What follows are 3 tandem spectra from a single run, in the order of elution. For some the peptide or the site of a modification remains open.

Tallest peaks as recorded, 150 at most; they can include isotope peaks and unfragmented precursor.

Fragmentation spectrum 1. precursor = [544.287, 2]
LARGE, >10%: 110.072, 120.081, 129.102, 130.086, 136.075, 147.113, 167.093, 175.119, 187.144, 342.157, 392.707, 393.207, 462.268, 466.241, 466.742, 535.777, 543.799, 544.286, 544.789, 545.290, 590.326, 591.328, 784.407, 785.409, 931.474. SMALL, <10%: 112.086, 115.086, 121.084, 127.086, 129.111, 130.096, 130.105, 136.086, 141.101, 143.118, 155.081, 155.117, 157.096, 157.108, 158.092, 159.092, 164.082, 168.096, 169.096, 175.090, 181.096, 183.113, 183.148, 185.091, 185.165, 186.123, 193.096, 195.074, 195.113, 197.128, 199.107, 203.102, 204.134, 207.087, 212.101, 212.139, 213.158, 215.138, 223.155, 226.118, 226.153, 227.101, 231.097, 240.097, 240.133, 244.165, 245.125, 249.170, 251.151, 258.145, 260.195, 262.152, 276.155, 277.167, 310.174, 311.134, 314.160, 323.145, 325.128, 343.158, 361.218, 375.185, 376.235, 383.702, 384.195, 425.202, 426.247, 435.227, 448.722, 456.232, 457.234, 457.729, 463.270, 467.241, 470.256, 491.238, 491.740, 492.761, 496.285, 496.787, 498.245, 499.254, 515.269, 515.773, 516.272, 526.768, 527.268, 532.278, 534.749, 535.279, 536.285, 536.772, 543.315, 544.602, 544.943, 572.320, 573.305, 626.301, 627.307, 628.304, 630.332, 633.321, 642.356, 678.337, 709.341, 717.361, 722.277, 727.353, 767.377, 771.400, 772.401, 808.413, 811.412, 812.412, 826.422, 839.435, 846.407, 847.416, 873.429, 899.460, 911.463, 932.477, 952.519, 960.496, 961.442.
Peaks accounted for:
| m/z | ion |
|---|---|
| 110.072 | H immonium |
| 112.086 | R-NH3 immonium |
| 120.081 | F immonium |
| 121.084 | F immonium iso1 |
| 129.102 | a2 |
| 157.096 | b2 |
| 157.108 | y1-H2O |
| 158.092 | y1-NH3 |
| 175.119 | y1 |
| 245.125 | y2-NH3 |
| 262.152 | y2 |
| 314.160 | int(FH[Carbamidomethyl]-CO) |
| 323.145 | int(H[Carbamidomethyl]Q) |
| 342.157 | int(FH[Carbamidomethyl]) |
| 343.158 | int(FH[Carbamidomethyl]) iso1 |
| 361.218 | y3 |
| 383.702 | y6-H2O(2+) |
| 384.195 | y6-NH3(2+) |
| 392.707 | y6(2+) |
| 393.207 | y6(2+) iso1 |
| 457.729 | y7-NH3(2+) |
| 462.268 | y4 |
| 463.270 | y4 iso1 |
| 466.241 | y7(2+) |
| 466.742 | y7(2+) iso1 |
| 467.241 | y7(2+) iso2 |
| 498.245 | b4 |
| 535.279 | precursor-H2O(2+) |
| 535.777 | precursor-NH3(2+) |
| 544.286 | precursor(2+) |
| 544.789 | precursor(2+) iso1 |
| 545.290 | precursor(2+) iso2 |
| 572.320 | y5-H2O |
| 573.305 | y5-NH3 |
| 590.326 | y5 |
| 591.328 | y5 iso1 |
| 626.301 | b5 |
| 627.307 | b5 iso1 |
| 628.304 | b5 iso2 |
| 709.341 | b6-H2O |
| 727.353 | b6 |
| 767.377 | y6-NH3 |
| 784.407 | y6 |
| 785.409 | y6 iso1 |
| 808.413 | b7-H2O |
| 826.422 | b7 |
| 931.474 | y7 |
| 932.477 | y7 iso1 |
Ranked matches: {"GVFH[Carbamidomethyl]QTVSR": 0.90}
Calculated mass: 1086.5570 Da
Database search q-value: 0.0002
Protein's organism: Homo sapiens

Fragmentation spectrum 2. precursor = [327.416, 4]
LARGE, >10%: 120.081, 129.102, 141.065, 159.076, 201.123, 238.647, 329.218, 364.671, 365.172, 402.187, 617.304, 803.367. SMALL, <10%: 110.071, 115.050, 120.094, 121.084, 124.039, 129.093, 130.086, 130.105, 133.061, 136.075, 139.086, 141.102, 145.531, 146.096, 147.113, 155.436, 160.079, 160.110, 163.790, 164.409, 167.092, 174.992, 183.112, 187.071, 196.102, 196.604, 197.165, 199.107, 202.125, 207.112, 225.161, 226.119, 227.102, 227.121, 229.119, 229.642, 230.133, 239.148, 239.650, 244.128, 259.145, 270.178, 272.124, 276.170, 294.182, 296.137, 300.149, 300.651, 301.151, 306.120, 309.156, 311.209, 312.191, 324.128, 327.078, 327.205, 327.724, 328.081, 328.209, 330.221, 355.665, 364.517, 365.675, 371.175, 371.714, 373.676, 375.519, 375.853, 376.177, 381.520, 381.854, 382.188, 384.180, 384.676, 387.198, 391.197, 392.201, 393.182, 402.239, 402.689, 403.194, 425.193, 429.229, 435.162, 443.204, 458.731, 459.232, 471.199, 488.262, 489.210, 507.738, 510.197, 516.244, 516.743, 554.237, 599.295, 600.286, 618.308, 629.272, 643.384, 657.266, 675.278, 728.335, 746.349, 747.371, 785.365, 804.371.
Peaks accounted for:
| m/z | ion |
|---|---|
| 110.071 | H immonium |
| 120.081 | F immonium |
| 121.084 | F immonium iso1 |
| 129.102 | y1-H2O |
| 130.086 | y1-NH3 |
| 130.105 | y1-H2O iso1 |
| 147.113 | y1 |
| 159.076 | int(GE-CO) |
| 160.079 | int(GE-CO) iso1 |
| 187.071 | int(GE) |
| 196.102 | b3(2+) |
| 196.604 | b3(2+) iso1 |
| 201.123 | int(DL-CO) |
| 202.125 | int(DL-CO) iso1 |
| 229.119 | int(DL) |
| 244.128 | b4-NH3(2+) |
| 259.145 | b2-NH3 |
| 276.170 | b2 |
| 294.182 | y2 |
| 296.137 | int(EH[Carbamidomethyl]-CO) |
| 300.149 | y4-H2O(2+) |
| 300.651 | y4-H2O(2+) iso1 |
| 306.120 | int(EH[Carbamidomethyl]-H2O) |
| 309.156 | y4(2+) |
| 324.128 | int(EH[Carbamidomethyl]) |
| 364.671 | y5-H2O(2+) |
| 365.172 | y5-H2O(2+) iso1 |
| 365.675 | y5-H2O(2+) iso2 |
| 373.676 | y5(2+) |
| 387.198 | y9(3+) |
| 391.197 | b3 |
| 392.201 | b3 iso1 |
| 393.182 | y6-H2O(2+) |
| 402.187 | y6(2+) |
| 402.689 | y6(2+) iso1 |
| 403.194 | y6(2+) iso2 |
| 458.731 | y7(2+) |
| 459.232 | y7(2+) iso1 |
| 471.199 | int(EH[Carbamidomethyl]F) |
| 488.262 | y3 |
| 510.197 | int(GEEH[Carbamidomethyl]) |
| 516.244 | y8(2+) |
| 516.743 | y8(2+) iso1 |
| 599.295 | y4-H2O |
| 617.304 | y4 |
| 618.308 | y4 iso1 |
| 728.335 | y5-H2O |
| 746.349 | y5 |
| 785.365 | y6-H2O |
| 803.367 | y6 |
| 804.371 | y6 iso1 |
Ranked matches: {"FKDLGEEH[Carbamidomethyl]FK": 0.75}

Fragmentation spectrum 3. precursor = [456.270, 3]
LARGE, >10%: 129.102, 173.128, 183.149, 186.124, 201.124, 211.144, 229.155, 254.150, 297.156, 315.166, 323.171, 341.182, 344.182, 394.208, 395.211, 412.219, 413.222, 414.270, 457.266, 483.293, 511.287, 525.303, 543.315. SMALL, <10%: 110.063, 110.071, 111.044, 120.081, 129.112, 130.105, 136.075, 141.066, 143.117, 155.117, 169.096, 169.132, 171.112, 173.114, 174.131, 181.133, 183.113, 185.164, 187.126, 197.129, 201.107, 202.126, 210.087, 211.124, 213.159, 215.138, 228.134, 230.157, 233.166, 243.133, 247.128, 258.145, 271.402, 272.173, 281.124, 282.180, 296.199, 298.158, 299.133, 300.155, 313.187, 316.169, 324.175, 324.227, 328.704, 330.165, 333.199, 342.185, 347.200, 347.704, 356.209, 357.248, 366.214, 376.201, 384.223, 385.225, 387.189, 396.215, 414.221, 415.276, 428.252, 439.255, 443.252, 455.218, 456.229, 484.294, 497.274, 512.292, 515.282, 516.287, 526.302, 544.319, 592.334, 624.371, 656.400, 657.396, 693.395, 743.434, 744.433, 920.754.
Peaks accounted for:
| m/z | ion |
|---|---|
| 143.117 | int(AV-CO) |
| 169.132 | a2 |
| 171.112 | int(AV) |
| 173.128 | int(IS-CO) |
| 174.131 | int(IS-CO) iso1 |
| 183.113 | int(IS-H2O) |
| 185.164 | int(VI-CO) |
| 186.124 | int(GK) |
| 187.126 | int(GK) iso1 |
| 197.129 | b2 |
| 201.124 | int(IS) |
| 202.126 | int(IS) iso1 |
| 211.144 | y2-H2O |
| 213.159 | int(VI) |
| 215.138 | int(LE-CO) |
| 229.155 | y2 |
| 230.157 | y2 iso1 |
| 243.133 | int(LE) |
| 254.150 | b3 |
| 258.145 | int(SAV) |
| 297.156 | int(EGK-H2O) |
| 298.158 | int(EGK-H2O) iso1 |
| 300.155 | int(LEG) |
| 313.187 | a4 |
| 315.166 | int(EGK) |
| 316.169 | int(EGK) iso1 |
| 323.171 | b4-H2O |
| 324.175 | b4-H2O iso1 |
| 328.704 | y6(2+) |
| 330.165 | int(SLE) |
| 341.182 | b4 |
| 342.185 | b4 iso1 |
| 357.248 | y3 |
| 384.223 | a5 |
| 385.225 | a5 iso1 |
| 387.189 | int(SLEG) |
| 394.208 | b5-H2O |
| 395.211 | b5-H2O iso1 |
| 396.215 | b5-H2O iso2 |
| 412.219 | b5 |
| 413.222 | b5 iso1 |
| 414.270 | y4 |
| 415.276 | y4 iso1 |
| 428.252 | int(LEGK) |
| 443.252 | int(ISLE) |
| 483.293 | a6 |
| 484.294 | a6 iso1 |
| 511.287 | b6 |
| 512.292 | b6 iso1 |
| 525.303 | y5-H2O |
| 526.302 | y5-H2O iso1 |
| 543.315 | y5 |
| 544.319 | y5 iso1 |
| 624.371 | b7 |
| 656.400 | y6 |
| 693.395 | b8-H2O |
| 743.434 | y7 |
| 744.433 | y7 iso1 |
Ranked matches: {"[Delta:H(2)C(2)]-LGGSAVISLEGKPL": 0.90}
Calculated mass: 1365.7868 Da
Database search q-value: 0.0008
Protein's organism: Homo sapiens

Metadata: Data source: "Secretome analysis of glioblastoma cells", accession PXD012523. Sample species: Homo sapiens. Proteolysis was carried out with trypsin. Acquisition details: instrument Q Exactive, fragmentation HCD.